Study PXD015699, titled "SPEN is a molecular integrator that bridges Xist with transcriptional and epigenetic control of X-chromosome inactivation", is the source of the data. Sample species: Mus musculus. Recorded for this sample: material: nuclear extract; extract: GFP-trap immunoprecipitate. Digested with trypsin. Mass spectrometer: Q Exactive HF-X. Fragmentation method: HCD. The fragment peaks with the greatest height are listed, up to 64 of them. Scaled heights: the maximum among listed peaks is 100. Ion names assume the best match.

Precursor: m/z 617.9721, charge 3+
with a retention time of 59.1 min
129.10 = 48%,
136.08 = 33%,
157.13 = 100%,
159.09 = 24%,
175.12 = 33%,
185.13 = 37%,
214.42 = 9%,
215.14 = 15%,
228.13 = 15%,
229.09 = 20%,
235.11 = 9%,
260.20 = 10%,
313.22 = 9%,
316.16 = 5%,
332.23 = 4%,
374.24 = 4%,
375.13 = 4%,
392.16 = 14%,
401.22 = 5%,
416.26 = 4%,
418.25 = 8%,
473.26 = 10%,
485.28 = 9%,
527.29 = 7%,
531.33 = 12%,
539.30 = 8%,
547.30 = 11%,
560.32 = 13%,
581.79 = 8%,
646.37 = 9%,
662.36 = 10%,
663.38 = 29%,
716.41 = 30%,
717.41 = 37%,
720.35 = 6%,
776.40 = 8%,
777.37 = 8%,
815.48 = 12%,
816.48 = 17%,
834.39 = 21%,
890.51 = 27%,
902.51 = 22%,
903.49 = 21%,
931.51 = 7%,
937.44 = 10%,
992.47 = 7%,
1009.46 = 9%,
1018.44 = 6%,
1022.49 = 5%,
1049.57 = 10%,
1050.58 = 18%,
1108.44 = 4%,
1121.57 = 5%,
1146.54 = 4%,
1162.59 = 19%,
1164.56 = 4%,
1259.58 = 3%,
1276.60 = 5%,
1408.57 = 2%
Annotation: 260.20 = y(2) +LK, 374.24 = y(3) +N, 560.32 = y(4) +W, 937.44 = y(7) +DFD, 1162.59 = y(9) +PK, 720.35 = y(11)^2 +YN, 777.37 = y(12)^2 +N, 834.39 = y(13)^2 +N, 185.13 = b(2) +AI, 129.10 = y(1)-18, 157.13 = a(2), 392.16 = internal NNY, 136.08 = Y immonium, 159.09 = W immonium
Sequences that fit:
- AINNYNPKDFDWNLK (very high)
Formula: C85H122N22O25 | Theoretical neutral mass: 1850.8951 Da | Share of listed intensity explained: 40% | Cleavages seen: 8 of 14 | Protein match: YTH domain-containing family protein 3 (Ythdf3, Q8BYK6) | Stretches of unproven order: A1-I2, Y5-N6, P7-K8, D9-D11, L14-K15